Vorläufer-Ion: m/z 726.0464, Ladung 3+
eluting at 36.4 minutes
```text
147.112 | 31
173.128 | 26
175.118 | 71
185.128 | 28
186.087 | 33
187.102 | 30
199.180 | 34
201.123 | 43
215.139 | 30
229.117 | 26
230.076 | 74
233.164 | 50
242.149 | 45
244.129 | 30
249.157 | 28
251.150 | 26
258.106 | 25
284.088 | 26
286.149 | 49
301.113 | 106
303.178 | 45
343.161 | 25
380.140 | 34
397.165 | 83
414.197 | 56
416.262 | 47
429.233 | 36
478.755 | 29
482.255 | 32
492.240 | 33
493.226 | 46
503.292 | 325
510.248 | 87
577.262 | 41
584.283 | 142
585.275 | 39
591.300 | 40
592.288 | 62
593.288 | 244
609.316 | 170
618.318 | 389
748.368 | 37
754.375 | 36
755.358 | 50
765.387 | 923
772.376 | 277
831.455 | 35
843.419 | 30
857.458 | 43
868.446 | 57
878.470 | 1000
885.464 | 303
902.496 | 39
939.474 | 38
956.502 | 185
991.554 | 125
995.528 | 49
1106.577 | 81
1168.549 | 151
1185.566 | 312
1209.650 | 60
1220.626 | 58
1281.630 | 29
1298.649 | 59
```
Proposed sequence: QMHIVYLANDILFDSLQR
Certainty: almost certain
Next best: none in contention
Formula: C98H154N26O28S
Calculated mass: 2175.1147 Da
Precursor error: +1.2 ppm
Intensity explained: 89%
Bonds covered: 15 of 17
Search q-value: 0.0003
Protein: SUPPRESSOR-OF-WHITE-APRICOT/SURP RNA-binding domain containing protein 1 (SWAP1, O49570)
Location: 323-340
Protein's organism: Arabidopsis thaliana
Neutral mass: 2175.117 Da
Matched peaks: 175.118 [y1] | 303.178 [y2] | 416.262 [y3] | 503.292 [y4] | 618.318 [y5] | 765.387 [y6] | 878.470 [y7] | 991.554 [y8] | 1106.577 [y9] | 1220.626 [y10] | 397.165 [b3] | 510.248 [b4] | 609.316 [b5] | 772.376 [b6] | 885.464 [b7] | 956.502 [b8] | 478.755 [b8^2+] | 1185.566 [b10] | 593.288 [b10^2+] | 1298.649 [b11] | 286.149 [y2-NH3] | 380.140 [b3-NH3] | 492.240 [b4-H2O] | 493.226 [b4-NH3] | 591.300 [b5-H2O] | 592.288 [b5-NH3] | 754.375 [b6-H2O] | 755.358 [b6-NH3] | 939.474 [b8-NH3] | 1168.549 [b10-NH3] | 584.283 [b10-H2O^2+] | 1281.630 [b11-NH3] | 482.255 [a4] | 173.128 [internal SL-CO] | 185.128 [internal LA] | 186.087 [internal AN] | 201.123 [internal SL] | 229.117 [internal DI] | 230.076 [internal ND] | 242.149 [internal LQ] | 251.150 [internal HI] | 301.113 [internal AND] | 343.161 [internal NDI] | 414.197 [internal LAND]

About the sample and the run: Sample organism: Arabidopsis thaliana. Protease used: trypsin.